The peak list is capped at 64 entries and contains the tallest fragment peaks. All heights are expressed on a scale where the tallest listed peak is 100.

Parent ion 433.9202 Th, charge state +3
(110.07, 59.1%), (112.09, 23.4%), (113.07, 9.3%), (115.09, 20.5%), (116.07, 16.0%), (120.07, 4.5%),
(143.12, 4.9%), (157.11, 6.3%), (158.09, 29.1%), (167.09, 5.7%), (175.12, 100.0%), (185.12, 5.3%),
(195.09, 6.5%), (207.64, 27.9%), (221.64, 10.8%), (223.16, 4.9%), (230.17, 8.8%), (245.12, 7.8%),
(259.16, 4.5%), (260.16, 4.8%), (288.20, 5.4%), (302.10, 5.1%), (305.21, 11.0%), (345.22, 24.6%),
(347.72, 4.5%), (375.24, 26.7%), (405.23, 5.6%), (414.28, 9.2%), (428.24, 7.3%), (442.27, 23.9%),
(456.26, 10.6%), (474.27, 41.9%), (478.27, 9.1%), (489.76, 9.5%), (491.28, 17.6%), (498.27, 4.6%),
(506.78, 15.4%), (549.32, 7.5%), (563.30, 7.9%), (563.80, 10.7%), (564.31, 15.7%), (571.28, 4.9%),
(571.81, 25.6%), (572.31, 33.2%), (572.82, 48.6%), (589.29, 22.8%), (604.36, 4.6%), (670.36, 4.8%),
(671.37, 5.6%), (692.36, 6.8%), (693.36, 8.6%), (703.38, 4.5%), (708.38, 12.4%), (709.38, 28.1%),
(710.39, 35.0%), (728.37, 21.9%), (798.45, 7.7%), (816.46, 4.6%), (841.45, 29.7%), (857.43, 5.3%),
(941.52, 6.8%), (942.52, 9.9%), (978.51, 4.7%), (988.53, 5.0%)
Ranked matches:
* [TMTpro]-HLRDEGLR, probability 99%
Formula: C49[13C]7H95N17[15N]2O16
Monoisotopic mass: 1298.7380 Da
Precursor mass error: +0.6 ppm
Intensity explained: 49%
Bond coverage: 6 of 7
Species: Homo sapiens
Order not fixed by the main ion series: L2-R3
Fragment ions: 110.07 is immonium H | 112.09 is immonium R-NH3 | 157.11 is y(1)-H2O | 158.09 is y(1)-NH3 | 175.12 is y(1) | 221.64 is b(1) 2+ | 288.20 is y(2) | 302.10 is internal-DEG | 305.21 is tag ion | 345.22 is y(3) | 347.72 is b(3)-NH3 2+ | 405.23 is b(4)-NH3 2+ | 414.28 is a(1) | 428.24 is parent-NH3 3+ | 442.27 is b(1) | 456.26 is y(4)-H2O | 474.27 is y(4) | 478.27 is b(5) 2+ | 506.78 is b(6) 2+ | 571.28 is y(5)-H2O | 589.29 is y(5) | 728.37 is y(6)-NH3 | 841.45 is y(7)-NH3

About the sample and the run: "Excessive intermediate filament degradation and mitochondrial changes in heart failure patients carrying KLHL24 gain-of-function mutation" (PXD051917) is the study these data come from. Sample: Homo sapiens. Protein digestion was performed with trypsin. The peptide ions were fragmented by HCD; the mass spectrometer was Orbitrap Exploris 480.